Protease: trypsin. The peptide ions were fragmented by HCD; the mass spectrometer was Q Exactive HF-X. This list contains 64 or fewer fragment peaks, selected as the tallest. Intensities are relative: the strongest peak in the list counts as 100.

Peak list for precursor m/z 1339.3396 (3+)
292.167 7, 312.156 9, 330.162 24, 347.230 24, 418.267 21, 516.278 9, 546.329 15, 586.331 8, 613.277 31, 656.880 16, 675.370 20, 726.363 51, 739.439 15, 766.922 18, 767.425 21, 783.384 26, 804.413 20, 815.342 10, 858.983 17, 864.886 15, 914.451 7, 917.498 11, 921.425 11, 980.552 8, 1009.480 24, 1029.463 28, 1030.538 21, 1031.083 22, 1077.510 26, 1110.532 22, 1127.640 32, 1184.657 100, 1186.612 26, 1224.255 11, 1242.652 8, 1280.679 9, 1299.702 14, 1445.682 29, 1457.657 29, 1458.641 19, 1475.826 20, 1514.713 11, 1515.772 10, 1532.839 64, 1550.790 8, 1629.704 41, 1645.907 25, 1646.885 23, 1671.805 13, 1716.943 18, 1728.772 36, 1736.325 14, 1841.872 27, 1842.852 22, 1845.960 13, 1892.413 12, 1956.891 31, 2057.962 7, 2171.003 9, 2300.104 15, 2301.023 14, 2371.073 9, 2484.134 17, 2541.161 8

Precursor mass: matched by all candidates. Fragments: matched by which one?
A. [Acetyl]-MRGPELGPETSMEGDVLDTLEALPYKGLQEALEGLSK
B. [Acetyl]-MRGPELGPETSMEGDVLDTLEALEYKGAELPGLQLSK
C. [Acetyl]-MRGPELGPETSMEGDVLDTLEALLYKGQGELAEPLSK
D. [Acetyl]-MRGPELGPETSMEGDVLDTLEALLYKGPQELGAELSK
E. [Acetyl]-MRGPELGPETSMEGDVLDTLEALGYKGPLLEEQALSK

Option E. Matching b and y ions: 25 for A, 25 for B, 25 for C, 25 for D and 34 for E.

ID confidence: near certain
Peak annotations: int(YK) (292.167); b(2)+ (330.162); y(3)+ (347.230); y(4)+ (418.267); y(5)+ (546.329); b(5)+ (613.277); y(12)++ (656.880); y(6)+ (675.370); b(6)+ (726.363); y(14)++ (766.922); y(14)++ isotope (767.425); b(7)+ (783.384); y(7)+ (804.413); b(15)++ (815.342); y(16)++ (858.983); b(16)++ (864.886); y(8)+ (917.498); b(17)++ (921.425); b(9)+ (1009.480); b(19)++ (1029.463); b(20)-NH3++ (1077.510); b(10)+ (1110.532); y(10)+ (1127.640); y(11)+ (1184.657); y(23)-H2O++ (1242.652); b(13)+ (1457.657); y(13)+ (1475.826); y(14)+ (1532.839); b(15)+ (1629.704); y(15)+ (1645.907); y(16)+ (1716.943); b(16)+ (1728.772); b(17)+ (1841.872); b(18)+ (1956.891); b(20)+ (2171.003); b(22)+ (2371.073); b(23)+ (2484.134); b(24)+ (2541.161)